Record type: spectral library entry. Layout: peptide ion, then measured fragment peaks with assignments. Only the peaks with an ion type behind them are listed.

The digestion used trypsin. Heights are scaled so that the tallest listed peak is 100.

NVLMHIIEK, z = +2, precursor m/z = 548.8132
110.071 <10.0> = immonium H
130.085 <8.8> = y1-NH3
147.113 <13.7> = y1
186.123 <100.0> = a2
214.119 <33.9> = b2
223.156 <3.1> = internal HI-CO
251.150 <6.4> = internal HI
258.143 <7.3> = y2-H2O
269.107 <7.0> = internal MH
276.155 <6.5> = y2
310.176 <1.6> = b3-NH3
327.203 <11.4> = b3
382.191 <35.2> = internal LMH
389.237 <10.0> = y3
493.278 <4.3> = internal HIIE
495.275 <23.7> = internal LMHI
502.325 <12.3> = y4
567.308 <2.8> = a5
595.302 <7.2> = b5
621.373 <2.2> = y5-H2O
639.383 <29.7> = y5
680.392 <1.7> = a6
708.389 <8.0> = b6
752.408 <1.6> = y6-H2O
770.423 <39.2> = y6
821.474 <3.5> = b7
865.491 <2.3> = y7-H2O
883.507 <69.6> = y7
950.511 <2.3> = b8
982.577 <1.6> = y8
Chance of being right: 99%

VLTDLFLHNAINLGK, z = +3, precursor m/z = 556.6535
110.071 <18.0> = immonium H
120.081 <18.0> = immonium F
185.164 <100.0> = a2
204.134 <30.3> = y2
213.160 <36.7> = b2
317.218 <11.3> = y3
330.166 <25.7> = internal LTD
376.187 <4.6> = internal DLF
398.238 <6.3> = internal INLG
414.235 <4.4> = y4-NH3
431.262 <14.6> = y4
436.233 <6.2> = internal LHNA
477.234 <11.2> = internal TDLF
544.344 <7.0> = y5
615.386 <10.1> = y6
849.453 <4.5> = y8-NH3
866.484 <46.1> = y8
979.569 <33.4> = y9
1126.639 <24.4> = y10
1239.718 <15.4> = y11
1354.752 <12.6> = y12
1455.801 <46.6> = y13
1568.882 <8.9> = y14
Chance of being right: 99%

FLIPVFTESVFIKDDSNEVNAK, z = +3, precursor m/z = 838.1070
102.055 <6.7> = immonium E
120.080 <47.0> = immonium F
129.101 <26.6> = y1-H2O
147.112 <14.8> = y1
197.128 <21.7> = internal PV
233.163 <63.3> = a2
261.160 <72.4> = b2
332.192 <11.2> = y3
344.195 <6.9> = internal PVF
574.286 <7.3> = internal PVFTE
661.317 <7.5> = internal PVFTES
761.381 <11.2> = y7
991.440 <20.6> = y9
1119.527 <29.4> = y10
1126.573 <8.7> = y20++
1232.612 <13.4> = y11
1379.679 <25.6> = y12
1565.761 <8.6> = y14
1795.870 <13.8> = y16
1942.928 <58.4> = y17
2042.017 <16.8> = y18
2121.065 <12.3> = y19-H2O
2139.053 <100.0> = y19
Chance of being right: 99%

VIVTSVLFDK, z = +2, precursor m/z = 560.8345
120.081 <11.8> = immonium F
185.165 <100.0> = a2
189.087 <2.0> = internal TS
201.122 <7.1> = internal VT
213.160 <50.0> = b2
245.110 <4.3> = y2-NH3
262.140 <8.5> = y2
300.192 <2.3> = internal SVL
312.226 <3.3> = b3
387.224 <5.3> = internal VTSV
401.241 <5.5> = internal IVTS
409.209 <20.7> = y3
522.292 <19.5> = y4
621.363 <6.7> = y5
708.392 <24.9> = y6
809.440 <52.5> = y7
908.509 <94.6> = y8
1021.586 <8.1> = y9
Chance of being right: 99%